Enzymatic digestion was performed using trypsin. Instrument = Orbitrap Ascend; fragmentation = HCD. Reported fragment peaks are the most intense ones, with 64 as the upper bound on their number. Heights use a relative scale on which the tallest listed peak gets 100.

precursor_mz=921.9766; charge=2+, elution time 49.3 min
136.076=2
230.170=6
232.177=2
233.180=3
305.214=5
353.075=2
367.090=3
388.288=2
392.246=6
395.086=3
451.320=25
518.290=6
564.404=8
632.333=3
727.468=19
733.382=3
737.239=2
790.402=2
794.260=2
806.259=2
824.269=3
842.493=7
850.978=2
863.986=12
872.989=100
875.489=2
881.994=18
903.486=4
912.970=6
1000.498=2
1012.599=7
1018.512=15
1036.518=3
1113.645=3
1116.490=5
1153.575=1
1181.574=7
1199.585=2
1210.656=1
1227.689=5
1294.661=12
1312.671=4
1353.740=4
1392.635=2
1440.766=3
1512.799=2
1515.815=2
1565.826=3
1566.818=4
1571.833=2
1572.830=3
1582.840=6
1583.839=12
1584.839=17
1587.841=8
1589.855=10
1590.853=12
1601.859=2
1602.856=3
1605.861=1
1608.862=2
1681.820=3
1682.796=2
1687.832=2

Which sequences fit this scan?
1. [TMTpro]-SGS[Phospho]NTGLDYIK[TMTpro]: near certain

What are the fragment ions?
451.320 → y1
564.404 → y2
727.468 → y3
842.493 → y4
1012.599 → y6
1113.645 → y7
1227.689 → y8
392.246 → b1
1116.490 → b8
1392.635 → b10
1210.656 → y8-NH3
1353.740 → y10-H3PO4
518.290 → b3-H3PO4
632.333 → b4-H3PO4
733.382 → b5-H3PO4
790.402 → b6-H3PO4
903.486 → b7-H3PO4
1018.512 → b8-H3PO4
1181.574 → b9-H3PO4
1294.661 → b10-H3PO4
872.989 → p-H3PO4²⁺
912.970 → p-H2O²⁺
136.076 → immonium Y
305.214 → tag ion

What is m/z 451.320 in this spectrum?
m/z 451.320 is due to y1, that is, the last residue (K), charge 1+.

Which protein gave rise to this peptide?
Histamine H1 receptor (HRH1, P35367), residues 378 to 388.

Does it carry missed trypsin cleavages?
None present.

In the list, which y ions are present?
y1, y2, y3, y4, y6, y7 and y8.